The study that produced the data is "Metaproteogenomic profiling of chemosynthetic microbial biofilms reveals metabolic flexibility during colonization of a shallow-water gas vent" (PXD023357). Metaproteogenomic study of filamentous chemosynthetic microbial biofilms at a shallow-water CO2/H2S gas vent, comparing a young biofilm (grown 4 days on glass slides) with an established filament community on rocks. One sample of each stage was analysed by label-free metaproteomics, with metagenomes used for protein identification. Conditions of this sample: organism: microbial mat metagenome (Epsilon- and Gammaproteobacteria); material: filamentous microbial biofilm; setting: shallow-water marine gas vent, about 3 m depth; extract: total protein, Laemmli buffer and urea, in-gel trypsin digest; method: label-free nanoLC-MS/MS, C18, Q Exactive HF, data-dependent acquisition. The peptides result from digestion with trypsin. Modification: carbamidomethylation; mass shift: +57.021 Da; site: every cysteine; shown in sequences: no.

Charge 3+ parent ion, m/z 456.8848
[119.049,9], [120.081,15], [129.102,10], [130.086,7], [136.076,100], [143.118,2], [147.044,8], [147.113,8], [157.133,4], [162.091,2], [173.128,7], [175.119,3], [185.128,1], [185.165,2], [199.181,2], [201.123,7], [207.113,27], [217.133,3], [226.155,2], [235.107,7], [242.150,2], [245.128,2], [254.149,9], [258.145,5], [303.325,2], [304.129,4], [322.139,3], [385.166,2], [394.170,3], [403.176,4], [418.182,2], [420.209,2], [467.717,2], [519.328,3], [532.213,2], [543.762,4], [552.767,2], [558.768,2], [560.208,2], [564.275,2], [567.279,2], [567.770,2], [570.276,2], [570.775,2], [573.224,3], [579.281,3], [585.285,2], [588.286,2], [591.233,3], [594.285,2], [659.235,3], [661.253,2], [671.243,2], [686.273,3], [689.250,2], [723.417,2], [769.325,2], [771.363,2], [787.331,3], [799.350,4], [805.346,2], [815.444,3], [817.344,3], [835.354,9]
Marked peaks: 147.113 (y1); 591.233 (y5); 835.354 (y7); 418.182 (y7 2+); 467.717 (y8 2+); 567.770 (y10 2+); 235.107 (b2); 322.139 (b3); 129.102 (y1-H2O); 130.086 (y1-NH3); 573.224 (y5-H2O); 817.344 (y7-H2O); 558.768 (y10-H2O 2+); 594.285 (y11-H2O 2+); 304.129 (b3-H2O); 207.113 (a2); 173.128 (int(SL-CO)); 201.123 (int(SL)); 217.133 (int(PF-CO)); 245.128 (int(PF)); 689.250 (int(PFFGSE(al))); 120.081 (imm(F)); 136.076 (imm(Y))
Sequence: YASLVPFFGSEK, carrying an aluminium ion in place of three protons (+23.958 Da) at an undetermined site
Assignment confidence: 0.90
Observed mass: 1367.633 Da